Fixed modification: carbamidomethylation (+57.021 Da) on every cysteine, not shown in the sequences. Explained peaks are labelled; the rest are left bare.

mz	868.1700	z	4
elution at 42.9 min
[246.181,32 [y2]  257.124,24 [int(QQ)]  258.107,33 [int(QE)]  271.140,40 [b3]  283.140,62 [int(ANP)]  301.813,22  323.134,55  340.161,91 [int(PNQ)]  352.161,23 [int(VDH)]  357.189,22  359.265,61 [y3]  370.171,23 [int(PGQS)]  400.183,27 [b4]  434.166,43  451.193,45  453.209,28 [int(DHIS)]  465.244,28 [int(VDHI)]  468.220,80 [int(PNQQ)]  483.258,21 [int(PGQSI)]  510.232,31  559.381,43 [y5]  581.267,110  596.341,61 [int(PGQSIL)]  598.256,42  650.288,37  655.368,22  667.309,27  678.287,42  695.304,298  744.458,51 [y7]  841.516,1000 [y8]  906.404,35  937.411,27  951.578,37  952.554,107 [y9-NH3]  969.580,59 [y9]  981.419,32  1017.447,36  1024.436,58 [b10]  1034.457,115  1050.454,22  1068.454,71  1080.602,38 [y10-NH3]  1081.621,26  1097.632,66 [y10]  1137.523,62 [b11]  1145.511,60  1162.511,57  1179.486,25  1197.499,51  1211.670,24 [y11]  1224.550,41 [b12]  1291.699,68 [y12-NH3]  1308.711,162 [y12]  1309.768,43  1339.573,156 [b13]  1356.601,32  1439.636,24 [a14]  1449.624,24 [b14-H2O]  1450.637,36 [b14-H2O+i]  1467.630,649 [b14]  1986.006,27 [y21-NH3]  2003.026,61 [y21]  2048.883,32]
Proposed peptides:
1. AAQESGEVDHISDQPPSGGGGANPNQQPGQSILVK (0.90)
PTMs: none | Monoisotopic mass: 3468.6506 Da | Cleavages seen: 16 of 34 | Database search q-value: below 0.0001 | Source protein: Serine/threonine-protein phosphatase (SMACR_08068, A0A8S8ZSM0) | Protein positions: 139-173 | Organism: Sordaria macrospora | Neutral mass: 3468.651 Da

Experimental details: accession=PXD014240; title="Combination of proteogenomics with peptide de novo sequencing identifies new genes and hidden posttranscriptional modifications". The sample was obtained from Sordaria macrospora. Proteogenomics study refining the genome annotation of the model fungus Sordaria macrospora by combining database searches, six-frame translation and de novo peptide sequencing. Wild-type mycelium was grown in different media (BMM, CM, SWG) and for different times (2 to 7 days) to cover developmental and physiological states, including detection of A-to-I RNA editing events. Conditions of this sample: strain: R19027 (wild type); genotype: wild type; genome: PRJNA391581; material: mycelium; time: 7 days; medium: BMM liquid medium; method: trypsin digestion, pH 8. The proteins were cleaved with trypsin.